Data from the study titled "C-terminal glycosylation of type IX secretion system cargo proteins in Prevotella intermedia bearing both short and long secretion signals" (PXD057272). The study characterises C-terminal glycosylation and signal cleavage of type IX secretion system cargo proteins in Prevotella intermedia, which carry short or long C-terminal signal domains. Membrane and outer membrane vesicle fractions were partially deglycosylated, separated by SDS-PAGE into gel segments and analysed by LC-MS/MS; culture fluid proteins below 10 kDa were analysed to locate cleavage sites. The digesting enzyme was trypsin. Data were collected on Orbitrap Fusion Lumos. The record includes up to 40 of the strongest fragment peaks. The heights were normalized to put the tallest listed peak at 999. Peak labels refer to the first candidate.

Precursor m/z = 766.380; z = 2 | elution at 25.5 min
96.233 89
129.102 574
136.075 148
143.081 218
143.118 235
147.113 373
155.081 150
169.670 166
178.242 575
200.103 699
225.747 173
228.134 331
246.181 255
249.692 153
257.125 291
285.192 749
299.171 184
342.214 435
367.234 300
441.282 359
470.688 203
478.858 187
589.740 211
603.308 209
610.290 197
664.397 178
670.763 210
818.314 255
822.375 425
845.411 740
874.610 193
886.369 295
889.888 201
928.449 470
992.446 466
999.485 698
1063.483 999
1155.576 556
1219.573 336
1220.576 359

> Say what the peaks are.
y1-18 = 129.10, b2 = 143.08, y1 = 147.11, b3 = 200.10, internal GIG = 228.13, y2 = 246.18, internal AGIG = 299.17, y5 = 603.31, y12^2 = 610.29, y8 = 845.41, y9-64 = 928.45, y9 = 992.45, y10-64 = 999.49, y10 = 1063.48, y12-64 = 1155.58, y12 = 1219.57, y12 iso1 = 1220.58

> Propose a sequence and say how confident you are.
AAGIGVAM[+15.9949]GNANNEVK - very high

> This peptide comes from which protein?
Hydrolase (CTI18_09210, A0A2G8IDC1), residues 221 to 236; the same sequence is also encoded elsewhere (other genes: 12).

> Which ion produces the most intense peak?
The m/z 1063.483 peak is y10, meaning the last 10 residues (AMGNANNEVK), charge 1+.